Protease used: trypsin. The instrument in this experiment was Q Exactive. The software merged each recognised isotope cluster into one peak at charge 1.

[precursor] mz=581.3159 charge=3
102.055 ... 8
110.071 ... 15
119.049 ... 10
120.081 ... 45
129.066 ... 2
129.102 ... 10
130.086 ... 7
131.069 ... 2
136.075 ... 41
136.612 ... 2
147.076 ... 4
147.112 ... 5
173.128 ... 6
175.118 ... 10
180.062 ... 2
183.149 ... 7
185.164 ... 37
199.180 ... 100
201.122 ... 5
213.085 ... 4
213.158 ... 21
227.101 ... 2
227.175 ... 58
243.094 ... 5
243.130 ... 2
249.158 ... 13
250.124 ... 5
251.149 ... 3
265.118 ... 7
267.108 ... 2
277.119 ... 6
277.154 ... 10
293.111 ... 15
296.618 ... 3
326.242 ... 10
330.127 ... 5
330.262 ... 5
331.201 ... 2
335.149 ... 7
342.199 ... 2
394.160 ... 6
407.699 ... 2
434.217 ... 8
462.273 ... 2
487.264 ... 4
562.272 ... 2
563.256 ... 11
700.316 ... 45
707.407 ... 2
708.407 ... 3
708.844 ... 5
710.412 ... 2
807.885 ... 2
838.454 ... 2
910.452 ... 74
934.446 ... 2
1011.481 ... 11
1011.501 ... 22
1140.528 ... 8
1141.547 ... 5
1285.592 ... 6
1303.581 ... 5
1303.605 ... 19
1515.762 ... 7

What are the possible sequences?
1) IIVLYETPIHEVC[+57.0215]R (confidence 99%)

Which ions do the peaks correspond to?
a2 at 199.18, y7 at 910.45, b2 at 227.18, y5 at 700.32, Y immonium at 136.08, internal IV-CO at 185.16, y8 at 1011.50, internal IV at 213.16, y10 at 1303.61, H immonium at 110.07, internal YE at 293.11, internal LY-CO at 249.16, y4 at 563.26, y1 at 175.12, internal LY at 277.15, b3 at 326.24, y3 at 434.22, E immonium at 102.06, internal YE-CO at 265.12, y12 at 1515.76, y2 at 335.15, y10-H2O at 1285.59, internal YET at 394.16, y11++ at 708.84, internal IH at 251.15, internal HE at 267.11

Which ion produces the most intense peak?
At m/z 199.180: a2, corresponding to the first 2 residues (II), charge 1+, minus CO.

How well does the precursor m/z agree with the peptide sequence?
m/z (calc) = 581.3150; error = +1.5 ppm.

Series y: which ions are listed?
y1, y2, y3, y4, y5, y7, y8, y10, y11 and y12.

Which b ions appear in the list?
b2 and b3.